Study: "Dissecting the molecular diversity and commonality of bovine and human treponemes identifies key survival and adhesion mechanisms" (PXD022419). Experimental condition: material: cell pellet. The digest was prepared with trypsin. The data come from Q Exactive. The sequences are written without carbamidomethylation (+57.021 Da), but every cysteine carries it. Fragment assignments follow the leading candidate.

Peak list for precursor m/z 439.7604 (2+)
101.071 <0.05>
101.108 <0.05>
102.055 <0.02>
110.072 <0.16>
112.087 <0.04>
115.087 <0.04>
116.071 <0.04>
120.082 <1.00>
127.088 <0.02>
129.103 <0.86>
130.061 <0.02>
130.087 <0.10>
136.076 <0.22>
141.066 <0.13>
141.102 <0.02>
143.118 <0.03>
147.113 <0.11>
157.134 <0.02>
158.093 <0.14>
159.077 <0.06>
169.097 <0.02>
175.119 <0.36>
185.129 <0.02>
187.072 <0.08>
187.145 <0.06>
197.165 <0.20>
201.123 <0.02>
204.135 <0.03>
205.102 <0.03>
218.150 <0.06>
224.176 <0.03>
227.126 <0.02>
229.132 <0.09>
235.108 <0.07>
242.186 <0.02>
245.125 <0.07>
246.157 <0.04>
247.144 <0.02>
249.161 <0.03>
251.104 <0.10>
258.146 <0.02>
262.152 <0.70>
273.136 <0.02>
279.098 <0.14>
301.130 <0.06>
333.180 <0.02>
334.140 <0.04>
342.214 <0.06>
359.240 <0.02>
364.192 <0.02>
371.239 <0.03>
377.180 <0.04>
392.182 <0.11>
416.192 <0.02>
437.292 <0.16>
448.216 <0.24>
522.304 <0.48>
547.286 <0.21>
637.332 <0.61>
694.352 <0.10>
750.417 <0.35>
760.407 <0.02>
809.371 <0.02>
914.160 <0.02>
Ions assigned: 175.119 [y1], 246.157 [y2], 359.240 [y3], 522.304 [y4], 637.332 [y5], 750.417 [y6], 242.186 [b2], 158.093 [y1-NH3], 229.132 [y2-NH3], 342.214 [y3-NH3], 224.176 [b2-H2O], 101.108 [a1], 392.182 [internal IDY], 112.087 [imm. R-NH3], 136.076 [imm. Y]
Interpretation: KIDYLAR
Certainty: confident, 99%
Close rivals: nothing close
Precursor error: +4.7 ppm; Bond coverage: 6 of 6
Likely also present: ADFVADSR, charge 2, m/z 440.71; its peaks: 187.072 [b2], 262.152 [y2], 334.140 [b3], 377.180 [y3], 448.216 [y4], 547.286 [y5], 694.352 [y6]